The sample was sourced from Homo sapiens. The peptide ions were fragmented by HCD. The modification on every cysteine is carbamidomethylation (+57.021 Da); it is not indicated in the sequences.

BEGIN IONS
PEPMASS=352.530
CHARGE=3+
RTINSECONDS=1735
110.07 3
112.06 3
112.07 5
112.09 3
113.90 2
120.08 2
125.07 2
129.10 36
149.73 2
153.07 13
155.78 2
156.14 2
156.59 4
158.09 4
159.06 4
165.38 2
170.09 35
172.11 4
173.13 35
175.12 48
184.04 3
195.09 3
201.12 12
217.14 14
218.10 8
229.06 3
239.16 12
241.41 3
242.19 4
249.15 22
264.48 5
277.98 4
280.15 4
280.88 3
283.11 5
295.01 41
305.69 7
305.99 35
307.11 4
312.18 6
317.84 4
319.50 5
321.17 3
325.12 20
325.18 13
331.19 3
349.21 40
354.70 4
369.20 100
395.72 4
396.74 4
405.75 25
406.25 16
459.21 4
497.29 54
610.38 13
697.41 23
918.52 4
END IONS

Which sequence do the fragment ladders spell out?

Neutral precursor mass: 1054.568 Da, from m/z 352.530 at charge 3+.

y series, read from the C-terminus, beginning at water plus a proton (19.018):
y1 175.12: +156.10 = R
y2 312.18: +137.06 = H
y3 369.20: +57.02 = G
y4 497.29: +128.09 = K
y5 610.38: +113.09 = L/I
y6 697.41: +87.03 = S
Whole peptide (MH+) minus the last y ion: 358.17 = a gap that this step does not resolve

Sequence with mass gaps: {358.17}SLKGHR. L stands for leucine or isoleucine, which have the same mass.

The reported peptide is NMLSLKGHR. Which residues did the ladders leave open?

Gap 358.17 -> NML (358.167)
The peptide's calculated mass is 1054.571 Da.

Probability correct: 99%
Peak assignments:
110.07 immonium H
112.09 immonium R-NH3
156.59 y2 2+
158.09 y1-NH3
173.13 int LS-CO
175.12 y1
195.09 int GH
201.12 int LS
218.10 a2
229.06 b2-NH3
242.19 int LK
249.15 y4 2+
305.69 y5 2+
312.18 y2
349.21 y6 2+
369.20 y3
396.74 y7-H2O 2+
405.75 y7 2+
497.29 y4
610.38 y5
697.41 y6